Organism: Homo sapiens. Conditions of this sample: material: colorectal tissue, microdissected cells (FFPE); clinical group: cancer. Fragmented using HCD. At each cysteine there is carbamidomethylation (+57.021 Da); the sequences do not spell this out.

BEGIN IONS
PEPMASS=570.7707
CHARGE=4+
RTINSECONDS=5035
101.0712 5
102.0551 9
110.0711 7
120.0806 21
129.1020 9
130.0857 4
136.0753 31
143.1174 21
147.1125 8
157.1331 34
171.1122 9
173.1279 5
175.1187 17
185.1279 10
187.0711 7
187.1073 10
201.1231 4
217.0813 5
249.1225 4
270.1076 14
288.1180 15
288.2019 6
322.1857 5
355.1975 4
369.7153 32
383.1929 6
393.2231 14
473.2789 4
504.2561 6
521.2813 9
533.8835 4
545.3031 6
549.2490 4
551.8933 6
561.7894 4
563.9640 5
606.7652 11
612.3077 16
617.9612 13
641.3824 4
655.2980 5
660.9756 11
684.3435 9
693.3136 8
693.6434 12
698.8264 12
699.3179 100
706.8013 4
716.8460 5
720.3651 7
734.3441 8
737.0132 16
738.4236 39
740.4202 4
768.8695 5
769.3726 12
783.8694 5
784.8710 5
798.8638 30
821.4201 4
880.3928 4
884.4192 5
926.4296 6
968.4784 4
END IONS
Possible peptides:
1) ALDEERPGRQEDAEYQAFR [0.99]
PTMs: none | Precursor error: -1.3 ppm | Intensity explained: 53% | Source protein: Zinc finger CCCH-type with G patch domain-containing protein (ZGPAT, Q8N5A5) | Residues: 65-83 | Taxon: Homo sapiens | Precursor neutral mass: 2279.054 Da
What each peak is: 175.1187 (y1 +R), 322.1857 (y2 +F), 393.2231 (y3 +A), 521.2813 (y4 +Q), 684.3435 (y5 +Y), 884.4192 (y7 +AE), 783.8694 (y13^2), 926.4296 (y15^2 +ER), 617.9612 (y15^3), 660.9756 (y16^3 +E), 699.3179 (y17^3 +D), 737.0132 (y18^3 +L), 185.1279 (b2 +AL), 698.8264 (b12^2), 734.3441 (b13^2 +A), 798.8638 (b14^2 +E), 880.3928 (b15^2 +Y), 504.2561 (y4-NH3), 157.1331 (a2), 187.0711 (internal DA), 101.0712 (immonium Q), 102.0551 (immonium E), 120.0806 (immonium F), 136.0753 (immonium Y)